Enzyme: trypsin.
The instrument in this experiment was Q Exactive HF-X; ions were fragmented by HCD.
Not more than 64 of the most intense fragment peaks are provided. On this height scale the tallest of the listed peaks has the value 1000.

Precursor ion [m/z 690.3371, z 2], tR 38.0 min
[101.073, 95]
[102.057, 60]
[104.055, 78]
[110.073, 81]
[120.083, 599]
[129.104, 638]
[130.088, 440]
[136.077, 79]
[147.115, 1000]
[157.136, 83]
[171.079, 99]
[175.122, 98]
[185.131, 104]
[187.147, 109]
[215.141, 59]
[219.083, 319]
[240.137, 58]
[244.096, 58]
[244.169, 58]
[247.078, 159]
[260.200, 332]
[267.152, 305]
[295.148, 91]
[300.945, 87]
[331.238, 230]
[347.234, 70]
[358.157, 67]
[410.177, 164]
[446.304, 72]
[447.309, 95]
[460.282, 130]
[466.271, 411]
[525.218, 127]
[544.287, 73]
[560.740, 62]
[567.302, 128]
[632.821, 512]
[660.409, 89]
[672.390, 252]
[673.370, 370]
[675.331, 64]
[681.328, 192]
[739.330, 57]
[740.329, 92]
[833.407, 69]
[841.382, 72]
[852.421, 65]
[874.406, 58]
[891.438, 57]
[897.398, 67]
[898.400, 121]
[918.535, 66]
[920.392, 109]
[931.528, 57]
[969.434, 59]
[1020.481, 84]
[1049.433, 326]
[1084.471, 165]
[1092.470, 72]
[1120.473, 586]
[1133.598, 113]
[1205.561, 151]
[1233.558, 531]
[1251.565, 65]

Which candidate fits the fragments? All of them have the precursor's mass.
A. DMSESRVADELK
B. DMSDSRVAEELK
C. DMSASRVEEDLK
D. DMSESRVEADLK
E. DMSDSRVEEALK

The answer is E, DMSDSRVEEALK. Compare the matched b and y ions: 9 for A, 11 for B, 9 for C, 9 for D and 16 for E.

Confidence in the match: 99%
Fragment matches: immonium E at 102.057, immonium M at 104.055, y1-H2O at 129.104, y1-NH3 at 130.088, y1 at 147.115, internal AL-CO at 157.136, internal AL at 185.131, a2 at 219.083, b2 at 247.078, y2 at 260.200, y3 at 331.238, y4 at 460.282, y8^2+ at 466.271, b9^2+ at 525.218, b10^2+ at 560.740, y10^2+ at 567.302, y11^2+ at 632.821, prec-H2O^2+ at 681.328, b8 at 920.392, y8 at 931.528, b9 at 1049.433, b10 at 1120.473, y10 at 1133.598, a11 at 1205.561, b11 at 1233.558